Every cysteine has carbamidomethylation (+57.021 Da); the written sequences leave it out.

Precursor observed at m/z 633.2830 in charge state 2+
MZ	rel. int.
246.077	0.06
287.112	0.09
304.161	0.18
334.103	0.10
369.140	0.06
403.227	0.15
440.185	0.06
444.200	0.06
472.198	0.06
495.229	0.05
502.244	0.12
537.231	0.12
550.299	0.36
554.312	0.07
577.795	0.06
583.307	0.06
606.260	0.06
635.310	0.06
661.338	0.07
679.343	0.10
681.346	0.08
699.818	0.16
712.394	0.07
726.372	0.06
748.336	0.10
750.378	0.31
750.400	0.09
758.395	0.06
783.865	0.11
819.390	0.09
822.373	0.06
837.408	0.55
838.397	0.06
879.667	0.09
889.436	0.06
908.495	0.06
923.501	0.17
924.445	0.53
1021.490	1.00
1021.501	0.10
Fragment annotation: y2 +ER = 304.161 | y3 +V = 403.227 | y4 +F = 550.299 | y5 +E = 679.343 | y6 +A = 750.378 | y7 +S = 837.408 | y8 +S = 924.445 | y9 +P = 1021.490 | y5-18 = 661.338 | y7-18 = 819.390 | y9-18^2 = 502.244
Putative peptide: EDPSSAEFVER
Estimated confidence: 0.99
PTMs: none
Calculated monoisotopic mass: 1264.5572 Da
Mass error: -4.5 ppm
Share of listed intensity explained: 60%
Cleavages seen: 8 of 10
Stretches of unproven order: E1-D2, E10-R11

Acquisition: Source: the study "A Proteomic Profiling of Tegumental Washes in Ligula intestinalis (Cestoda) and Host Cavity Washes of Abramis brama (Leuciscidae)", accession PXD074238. Recorded for this sample: extract: PBS wash with protease inhibitors. Enzyme: trypsin. The mass spectrometer was timsTOF Pro.